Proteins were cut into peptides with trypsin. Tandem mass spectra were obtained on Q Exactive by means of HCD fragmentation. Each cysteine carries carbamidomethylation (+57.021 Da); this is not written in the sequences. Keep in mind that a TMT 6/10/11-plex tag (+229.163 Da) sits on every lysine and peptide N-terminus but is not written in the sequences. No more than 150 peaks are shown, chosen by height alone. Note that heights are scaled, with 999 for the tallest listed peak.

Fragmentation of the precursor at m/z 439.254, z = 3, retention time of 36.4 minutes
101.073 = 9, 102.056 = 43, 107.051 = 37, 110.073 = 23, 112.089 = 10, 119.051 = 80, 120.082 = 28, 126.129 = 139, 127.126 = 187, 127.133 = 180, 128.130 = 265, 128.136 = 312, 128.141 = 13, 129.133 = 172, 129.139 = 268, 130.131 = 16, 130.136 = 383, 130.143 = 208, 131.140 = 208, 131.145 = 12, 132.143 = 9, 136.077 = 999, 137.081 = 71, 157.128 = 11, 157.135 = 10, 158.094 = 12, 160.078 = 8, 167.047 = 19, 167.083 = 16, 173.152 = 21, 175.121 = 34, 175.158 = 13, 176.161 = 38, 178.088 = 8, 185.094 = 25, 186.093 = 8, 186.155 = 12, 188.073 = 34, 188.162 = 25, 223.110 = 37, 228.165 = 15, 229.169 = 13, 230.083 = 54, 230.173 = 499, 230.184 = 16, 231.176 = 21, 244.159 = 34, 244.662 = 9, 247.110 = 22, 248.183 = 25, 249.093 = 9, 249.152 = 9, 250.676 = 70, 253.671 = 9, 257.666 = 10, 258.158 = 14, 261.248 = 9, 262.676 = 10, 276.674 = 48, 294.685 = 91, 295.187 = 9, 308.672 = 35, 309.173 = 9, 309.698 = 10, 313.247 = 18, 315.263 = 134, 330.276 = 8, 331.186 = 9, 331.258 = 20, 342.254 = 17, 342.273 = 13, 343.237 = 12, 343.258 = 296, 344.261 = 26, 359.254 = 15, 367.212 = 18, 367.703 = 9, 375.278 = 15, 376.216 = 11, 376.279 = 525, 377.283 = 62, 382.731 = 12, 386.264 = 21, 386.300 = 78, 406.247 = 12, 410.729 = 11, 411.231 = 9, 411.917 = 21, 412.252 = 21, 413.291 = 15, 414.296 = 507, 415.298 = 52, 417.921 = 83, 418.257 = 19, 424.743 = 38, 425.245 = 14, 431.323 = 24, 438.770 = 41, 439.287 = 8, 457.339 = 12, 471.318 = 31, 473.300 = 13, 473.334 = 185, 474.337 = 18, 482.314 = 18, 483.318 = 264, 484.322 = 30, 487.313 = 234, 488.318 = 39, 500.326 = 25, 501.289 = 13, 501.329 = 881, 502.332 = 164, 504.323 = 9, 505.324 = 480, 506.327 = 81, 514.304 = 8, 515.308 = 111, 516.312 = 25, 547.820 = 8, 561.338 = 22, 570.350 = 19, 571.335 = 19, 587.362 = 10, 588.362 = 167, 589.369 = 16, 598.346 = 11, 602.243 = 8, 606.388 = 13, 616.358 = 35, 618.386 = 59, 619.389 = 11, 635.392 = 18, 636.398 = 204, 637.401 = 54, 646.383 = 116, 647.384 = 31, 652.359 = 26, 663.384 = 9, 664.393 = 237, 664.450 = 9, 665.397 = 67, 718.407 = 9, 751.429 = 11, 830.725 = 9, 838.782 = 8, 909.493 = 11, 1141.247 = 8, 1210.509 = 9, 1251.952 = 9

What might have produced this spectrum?
* LASYM[Oxidation]EK, secure, 99%

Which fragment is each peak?
  376.28 y1
  505.32 y2
  652.36 y3
  343.26 b1
  414.30 b2
  501.33 b3
  664.39 b4
  359.25 y1-NH3
  487.31 y2-H2O
  244.16 y2-H2O^2
  588.36 y3-CH4SO
  751.43 y4-CH4SO
  909.49 y6-CH4SO
  483.32 b3-H2O
  646.38 b4-H2O
  315.26 a1
  386.30 a2
  473.33 a3
  636.40 a4
  417.92 parent-CH4SO^3
  102.06 E immonium
  136.08 Y immonium
  230.17 whole tag
  126.13 tag reporter
  127.13 tag reporter
  127.13 tag reporter
  128.13 tag reporter
  128.14 tag reporter
  128.14 tag reporter
  129.13 tag reporter
  129.14 tag reporter
  130.13 tag reporter
  130.14 tag reporter
  130.14 tag reporter
  131.14 tag reporter
  131.15 tag reporter
  132.14 tag reporter M+1
  137.08 Y immonium M+1
  231.18 whole tag M+1
  244.66 y2-H2O^2 M+1
  344.26 b1 M+1
  377.28 y1 M+1
  415.30 b2 M+1
  418.26 parent-CH4SO^3 M+1
  474.34 a3 M+1
  484.32 b3-H2O M+1
  488.32 y2-H2O M+1
  502.33 b3 M+1
  506.33 y2 M+1
  589.37 y3-CH4SO M+1
  637.40 a4 M+1
  647.38 b4-H2O M+1
  665.40 b4 M+1

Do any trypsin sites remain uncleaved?
Missed cleavages: none.

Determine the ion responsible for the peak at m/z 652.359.
The peak at m/z 652.359 is y3: the last 3 residues (MEK), charge 1+.